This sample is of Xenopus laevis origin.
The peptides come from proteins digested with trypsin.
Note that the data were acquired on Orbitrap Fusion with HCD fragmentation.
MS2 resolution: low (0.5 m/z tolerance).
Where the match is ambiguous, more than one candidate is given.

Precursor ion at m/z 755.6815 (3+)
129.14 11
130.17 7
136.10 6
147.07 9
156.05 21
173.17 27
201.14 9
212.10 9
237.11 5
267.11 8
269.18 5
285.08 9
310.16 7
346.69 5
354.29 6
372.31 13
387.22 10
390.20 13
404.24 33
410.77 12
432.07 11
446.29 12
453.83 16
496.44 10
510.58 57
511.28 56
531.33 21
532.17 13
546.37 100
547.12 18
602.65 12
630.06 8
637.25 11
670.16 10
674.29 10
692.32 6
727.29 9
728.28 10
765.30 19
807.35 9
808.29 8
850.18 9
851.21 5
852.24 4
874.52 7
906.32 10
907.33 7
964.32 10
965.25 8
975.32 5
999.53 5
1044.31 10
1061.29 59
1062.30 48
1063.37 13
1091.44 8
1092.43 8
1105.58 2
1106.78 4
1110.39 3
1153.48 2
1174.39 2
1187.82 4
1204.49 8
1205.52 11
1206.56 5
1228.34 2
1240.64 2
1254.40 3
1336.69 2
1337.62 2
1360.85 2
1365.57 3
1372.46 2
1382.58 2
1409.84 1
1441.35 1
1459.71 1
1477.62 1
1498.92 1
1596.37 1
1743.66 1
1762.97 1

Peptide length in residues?
20 amino acid residues.

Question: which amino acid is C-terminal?
H = histidine.

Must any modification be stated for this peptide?
The answer is no.

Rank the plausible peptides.
SLFHNAHVNALPNGYEESEH
Assignment confidence: 99%
Next best: none in contention

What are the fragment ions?
y(1) (156.05); y(2) (285.08); y(3) (372.31); y(5) (630.06); y(7) (850.18); y(8) (964.32); y(9) (1061.29); y(9)++ (531.33); y(10) (1174.39); b(2) (201.14); b(6) (670.16); b(7) (807.35); b(7)++ (404.24); b(8) (906.32); b(8)++ (453.83); b(9)++ (510.58); b(10) (1091.44); b(10)++ (546.37); b(11) (1204.49); b(11)++ (602.65); y(2)-H2O (267.11); y(3)-H2O (354.29); y(9)-NH3 (1044.31); a(2) (173.17); b(14)-H2O++ or b(14)-NH3++ (728.28); Imm-Y (136.10); y(7) iso1 (851.21); b(8) iso1 (907.33); y(9) iso1 (1062.30)

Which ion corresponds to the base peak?
The ion b(10)++ accounts for m/z 546.37: the first 10 residues (SLFHNAHVNA), charge 2+.

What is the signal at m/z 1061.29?
m/z 1061.29 is assigned as y(9), that is, the last 9 residues (PNGYEESEH), charge 1+.